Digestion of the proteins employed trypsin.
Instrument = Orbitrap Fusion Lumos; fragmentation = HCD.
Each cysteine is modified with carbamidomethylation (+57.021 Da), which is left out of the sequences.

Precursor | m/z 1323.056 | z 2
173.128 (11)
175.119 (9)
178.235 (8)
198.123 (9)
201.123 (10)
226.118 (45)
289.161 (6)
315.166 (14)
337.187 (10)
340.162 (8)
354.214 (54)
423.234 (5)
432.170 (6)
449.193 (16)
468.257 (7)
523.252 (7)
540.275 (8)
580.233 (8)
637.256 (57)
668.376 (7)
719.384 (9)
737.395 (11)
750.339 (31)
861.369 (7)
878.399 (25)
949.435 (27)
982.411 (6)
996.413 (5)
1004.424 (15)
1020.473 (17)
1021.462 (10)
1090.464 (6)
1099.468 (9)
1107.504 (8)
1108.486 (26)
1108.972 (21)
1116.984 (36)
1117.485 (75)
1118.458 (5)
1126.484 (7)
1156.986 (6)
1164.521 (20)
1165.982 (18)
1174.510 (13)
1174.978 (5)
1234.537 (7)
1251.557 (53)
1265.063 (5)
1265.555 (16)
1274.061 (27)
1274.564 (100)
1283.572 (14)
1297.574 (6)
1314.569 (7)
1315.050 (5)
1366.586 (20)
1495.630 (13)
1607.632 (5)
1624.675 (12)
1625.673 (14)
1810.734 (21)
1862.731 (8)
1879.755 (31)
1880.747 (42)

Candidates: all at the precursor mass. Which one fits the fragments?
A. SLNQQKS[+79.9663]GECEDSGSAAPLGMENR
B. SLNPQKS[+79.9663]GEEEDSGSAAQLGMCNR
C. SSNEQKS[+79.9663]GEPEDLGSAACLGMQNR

SLNPQKS[+79.9663]GEEEDSGSAAQLGMCNR, option B. Matching the b and y ions to the spectrum gives 5 for A, 21 for B and 7 for C.

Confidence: secure
Annotated peaks:
y21-98^2 M+1: 1117.49
y5: 637.26
PQK internal: 354.21
y12: 1251.56
PQ internal: 226.12
y18-98 M+1: 1880.75
y21-98^2: 1116.98
y6: 750.34
y18-98: 1879.76
precursor-98^2: 1274.06
y8: 949.44
y7: 878.40
y17: 1810.73
y11: 1164.52
y13: 1366.59
y21^2: 1165.98
y9: 1020.47
y3: 449.19
y15 M+1: 1625.67
b3: 315.17
y14: 1495.63
y15: 1624.68
b7-98: 737.40
a2: 173.13
b2: 201.12
y1: 175.12
PQ-28 internal: 198.12
NPQ internal: 340.16
y4: 580.23
y10: 1107.50
b5: 540.28
NPQK internal: 468.26
b5-17: 523.25
y7-17: 861.37
b6: 668.38
y12-17: 1234.54
y3-17: 432.17
y2: 289.16
b15-18: 1607.63
b19-17^2: 996.41